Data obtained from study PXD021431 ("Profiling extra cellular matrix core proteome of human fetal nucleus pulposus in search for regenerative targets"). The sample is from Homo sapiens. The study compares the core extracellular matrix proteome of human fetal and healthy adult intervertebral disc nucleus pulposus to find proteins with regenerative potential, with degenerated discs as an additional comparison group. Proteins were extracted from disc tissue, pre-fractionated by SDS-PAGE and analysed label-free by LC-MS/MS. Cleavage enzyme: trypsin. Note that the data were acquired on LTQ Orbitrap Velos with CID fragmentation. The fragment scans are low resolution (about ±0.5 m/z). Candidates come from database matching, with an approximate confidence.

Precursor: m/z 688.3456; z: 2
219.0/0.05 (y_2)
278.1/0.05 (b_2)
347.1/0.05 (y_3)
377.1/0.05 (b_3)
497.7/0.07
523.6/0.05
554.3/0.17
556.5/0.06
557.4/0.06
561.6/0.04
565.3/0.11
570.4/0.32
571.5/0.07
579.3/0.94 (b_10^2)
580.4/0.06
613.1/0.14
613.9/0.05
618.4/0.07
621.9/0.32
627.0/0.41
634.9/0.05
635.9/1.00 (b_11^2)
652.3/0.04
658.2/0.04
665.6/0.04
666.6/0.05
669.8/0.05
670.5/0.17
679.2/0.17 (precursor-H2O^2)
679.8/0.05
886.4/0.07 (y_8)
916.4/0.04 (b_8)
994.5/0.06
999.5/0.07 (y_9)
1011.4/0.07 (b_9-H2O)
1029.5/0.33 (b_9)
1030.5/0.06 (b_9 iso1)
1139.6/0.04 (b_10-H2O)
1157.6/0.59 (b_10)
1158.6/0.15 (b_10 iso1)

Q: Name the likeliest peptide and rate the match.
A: YNVISHDSIQIS - 0.99

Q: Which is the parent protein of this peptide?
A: Collagen alpha-1(XIV) chain (COL14A1, Q05707), residues 38 to 49.

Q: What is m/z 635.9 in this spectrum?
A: m/z 635.9 represents b_11^2, namely the first 11 residues (YNVISHDSIQI), charge 2+.